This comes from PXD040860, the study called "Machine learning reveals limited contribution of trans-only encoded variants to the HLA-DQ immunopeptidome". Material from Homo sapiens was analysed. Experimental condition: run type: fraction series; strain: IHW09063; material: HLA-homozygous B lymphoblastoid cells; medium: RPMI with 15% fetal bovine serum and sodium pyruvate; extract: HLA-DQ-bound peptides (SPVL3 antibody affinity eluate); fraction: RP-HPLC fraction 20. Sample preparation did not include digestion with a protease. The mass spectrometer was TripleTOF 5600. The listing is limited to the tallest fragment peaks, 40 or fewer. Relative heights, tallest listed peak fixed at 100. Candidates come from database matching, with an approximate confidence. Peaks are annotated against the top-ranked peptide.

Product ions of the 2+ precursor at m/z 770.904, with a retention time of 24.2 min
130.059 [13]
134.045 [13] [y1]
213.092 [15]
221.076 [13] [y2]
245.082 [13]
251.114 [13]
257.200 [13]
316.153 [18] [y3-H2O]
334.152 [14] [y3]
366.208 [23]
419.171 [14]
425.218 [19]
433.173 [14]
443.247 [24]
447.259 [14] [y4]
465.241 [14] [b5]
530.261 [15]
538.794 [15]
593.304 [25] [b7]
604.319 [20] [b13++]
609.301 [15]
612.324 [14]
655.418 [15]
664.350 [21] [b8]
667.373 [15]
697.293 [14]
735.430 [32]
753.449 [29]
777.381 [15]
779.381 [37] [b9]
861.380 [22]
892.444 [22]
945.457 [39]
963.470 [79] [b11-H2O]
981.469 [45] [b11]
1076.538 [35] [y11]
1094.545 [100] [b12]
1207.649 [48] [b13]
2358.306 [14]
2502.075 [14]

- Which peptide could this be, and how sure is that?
  [-17.0265]-QGPAKGAADTTIILSD
Confidence in the match: very strong
Competing matches: none